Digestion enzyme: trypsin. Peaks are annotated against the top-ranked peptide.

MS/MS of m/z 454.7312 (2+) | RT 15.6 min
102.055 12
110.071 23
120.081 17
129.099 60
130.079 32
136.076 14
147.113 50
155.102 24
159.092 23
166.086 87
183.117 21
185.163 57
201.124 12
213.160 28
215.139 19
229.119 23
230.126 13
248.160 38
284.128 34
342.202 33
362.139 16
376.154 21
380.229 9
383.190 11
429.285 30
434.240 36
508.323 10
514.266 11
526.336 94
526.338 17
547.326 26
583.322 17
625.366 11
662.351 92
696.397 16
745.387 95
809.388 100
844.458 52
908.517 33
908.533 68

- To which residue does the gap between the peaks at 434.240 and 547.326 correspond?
  A gap of 113.086 fits leucine or isoleucine (L/I), residue mass 113.084.

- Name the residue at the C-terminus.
  Lysine (K)

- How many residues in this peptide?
  7 residues long.

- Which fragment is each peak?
  147.113 (y1), 248.160 (y2), 434.240 (y3), 547.326 (y4), 662.351 (y5), 809.388 (y6), 362.139 (b3), 745.387 (y6-CH4SO), 376.154 (internal-M[Oxidation]DI), 159.092 (imm. W)

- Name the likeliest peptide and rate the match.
  #1 VM[Oxidation]DIWTK	99%

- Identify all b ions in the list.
  b3.